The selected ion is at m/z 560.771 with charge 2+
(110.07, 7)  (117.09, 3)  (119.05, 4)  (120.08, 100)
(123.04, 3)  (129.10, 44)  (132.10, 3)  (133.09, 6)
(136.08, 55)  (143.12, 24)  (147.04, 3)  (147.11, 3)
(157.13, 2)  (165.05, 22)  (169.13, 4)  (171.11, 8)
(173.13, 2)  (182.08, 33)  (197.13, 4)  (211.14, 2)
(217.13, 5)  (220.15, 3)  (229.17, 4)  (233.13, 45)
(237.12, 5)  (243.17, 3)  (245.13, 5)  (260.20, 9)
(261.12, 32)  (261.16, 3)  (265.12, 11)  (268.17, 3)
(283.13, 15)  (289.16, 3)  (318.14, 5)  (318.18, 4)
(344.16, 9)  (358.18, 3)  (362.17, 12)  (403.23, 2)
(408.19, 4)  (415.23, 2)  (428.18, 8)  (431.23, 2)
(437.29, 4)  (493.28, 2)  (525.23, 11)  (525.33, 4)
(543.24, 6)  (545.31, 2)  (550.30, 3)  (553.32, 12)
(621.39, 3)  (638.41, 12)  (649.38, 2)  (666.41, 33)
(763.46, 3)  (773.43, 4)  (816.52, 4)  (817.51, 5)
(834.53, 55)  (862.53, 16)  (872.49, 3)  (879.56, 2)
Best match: GLFPYPYTY [firm, 99%]
PTMs: none
Elemental formula: C58H73N9O14
From protein: T-box transcription factor TBX2 (TBX2, Q13207)
Location: 571-579
Protein's organism: Homo sapiens
Precursor neutral mass: 1119.527 Da
Residues whose order the peaks leave open: G1-L2, P6-Y7
Fragment annotation: 182.08: y1, 283.13: y2, 543.24: y4, 171.11: b2, 318.18: b3, 415.23: b4, 265.12: y2-H2O, 428.18: y3-H2O, 525.23: y4-H2O, 143.12: a2, 344.16: int PYT-H2O, 358.18: int PYP, 362.17: int PYT, 408.19: int FPY, 120.08: imm. F, 136.08: imm. Y
Further peaks fit a co-eluting peptide: RPWLLPVKL (2+, m/z 561.36): 132.10: y1, 260.20: y2, 553.32: b4, 666.41: b5, 763.46: b6, 862.53: b7

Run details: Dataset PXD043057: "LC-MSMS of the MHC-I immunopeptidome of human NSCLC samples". The sample derives from Homo sapiens. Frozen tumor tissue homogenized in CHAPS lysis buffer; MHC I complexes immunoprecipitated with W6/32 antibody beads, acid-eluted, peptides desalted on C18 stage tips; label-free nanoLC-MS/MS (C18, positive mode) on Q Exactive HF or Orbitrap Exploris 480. Sample details: material: lung tumor tissue; clinical group: non-small cell lung carcinoma; extract: MHC class I immunoprecipitation (W6/32), eluted peptides. Protease digestion: not performed.